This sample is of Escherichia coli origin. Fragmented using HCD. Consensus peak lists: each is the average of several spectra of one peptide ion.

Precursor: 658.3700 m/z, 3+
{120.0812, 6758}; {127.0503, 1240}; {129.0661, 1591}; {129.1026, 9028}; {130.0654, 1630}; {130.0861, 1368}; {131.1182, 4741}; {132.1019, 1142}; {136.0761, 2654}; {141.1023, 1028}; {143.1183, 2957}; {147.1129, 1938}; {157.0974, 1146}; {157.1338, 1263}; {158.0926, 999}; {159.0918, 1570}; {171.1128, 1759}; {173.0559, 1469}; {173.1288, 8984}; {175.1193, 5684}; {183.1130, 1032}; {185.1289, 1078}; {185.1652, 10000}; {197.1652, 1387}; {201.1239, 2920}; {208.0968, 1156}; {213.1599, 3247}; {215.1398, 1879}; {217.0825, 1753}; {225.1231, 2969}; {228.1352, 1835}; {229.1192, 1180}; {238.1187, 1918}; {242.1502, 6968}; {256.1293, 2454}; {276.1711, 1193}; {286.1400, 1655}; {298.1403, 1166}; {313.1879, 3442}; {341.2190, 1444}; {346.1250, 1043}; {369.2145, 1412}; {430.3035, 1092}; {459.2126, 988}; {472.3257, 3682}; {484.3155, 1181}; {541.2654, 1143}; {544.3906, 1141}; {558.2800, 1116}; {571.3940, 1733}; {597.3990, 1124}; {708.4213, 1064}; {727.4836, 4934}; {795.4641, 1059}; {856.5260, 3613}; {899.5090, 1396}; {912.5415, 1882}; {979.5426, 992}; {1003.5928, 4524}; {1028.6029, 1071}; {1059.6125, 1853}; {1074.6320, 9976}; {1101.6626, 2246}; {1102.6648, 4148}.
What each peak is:
132.1019 y1 +L
484.3155 b4
597.3990 b5 +L
912.5415 b8 +ESV
1059.6125 b9 +F
228.1352 y2-H2O
229.1192 y2-NH3
795.4641 b7-H2O
120.0812 Imm-F
Candidate peptides:
  KLLELESVFKPSAIGDNL 90%
Chemical formula: C90H149N21O28 | Calculated monoisotopic mass: 1972.0881 Da | Backbone bonds with an ion: 5 of 17